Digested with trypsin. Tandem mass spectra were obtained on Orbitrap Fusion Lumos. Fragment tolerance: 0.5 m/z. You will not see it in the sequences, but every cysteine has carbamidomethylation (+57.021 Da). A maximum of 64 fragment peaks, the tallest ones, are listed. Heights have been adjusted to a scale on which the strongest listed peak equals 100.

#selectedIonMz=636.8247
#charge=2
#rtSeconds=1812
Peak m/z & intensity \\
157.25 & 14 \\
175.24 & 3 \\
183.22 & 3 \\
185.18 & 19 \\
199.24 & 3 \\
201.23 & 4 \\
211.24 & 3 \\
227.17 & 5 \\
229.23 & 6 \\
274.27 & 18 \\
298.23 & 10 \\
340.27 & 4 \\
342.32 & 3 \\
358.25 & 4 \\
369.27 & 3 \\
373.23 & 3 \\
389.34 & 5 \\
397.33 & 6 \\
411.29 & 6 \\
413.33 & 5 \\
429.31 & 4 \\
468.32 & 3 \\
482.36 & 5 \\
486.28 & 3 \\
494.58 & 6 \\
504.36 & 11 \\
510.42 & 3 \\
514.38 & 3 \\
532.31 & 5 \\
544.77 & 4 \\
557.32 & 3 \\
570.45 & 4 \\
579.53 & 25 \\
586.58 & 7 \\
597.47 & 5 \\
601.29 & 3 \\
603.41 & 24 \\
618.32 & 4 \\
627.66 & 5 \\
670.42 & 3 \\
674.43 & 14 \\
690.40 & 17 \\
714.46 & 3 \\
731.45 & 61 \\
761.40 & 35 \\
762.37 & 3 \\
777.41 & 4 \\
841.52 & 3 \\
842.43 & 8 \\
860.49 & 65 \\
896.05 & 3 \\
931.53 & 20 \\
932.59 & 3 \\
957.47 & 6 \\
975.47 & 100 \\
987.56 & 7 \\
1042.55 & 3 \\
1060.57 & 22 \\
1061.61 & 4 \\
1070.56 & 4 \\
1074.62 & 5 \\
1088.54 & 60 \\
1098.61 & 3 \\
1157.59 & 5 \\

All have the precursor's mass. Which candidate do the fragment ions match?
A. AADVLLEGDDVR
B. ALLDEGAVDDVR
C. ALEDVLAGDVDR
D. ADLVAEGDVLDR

Answer: B
Counting the matched b and y ions gives 7 for A, 17 for B, 10 for C and 4 for D.

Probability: 99%
Labelled peaks:
a2 157.25
y1 175.24
b2 185.18
y2 274.27
b3 298.23
y3 389.34
b4 413.33
y4-H2O 486.28
y4 504.36
a5 514.38
y5 603.41
b7 670.42
y6 674.43
y7-NH3 714.46
y7 731.45
y8-H2O 842.43
y8 860.49
y9-H2O 957.47
y9 975.47
y10 1088.54
b11 1098.61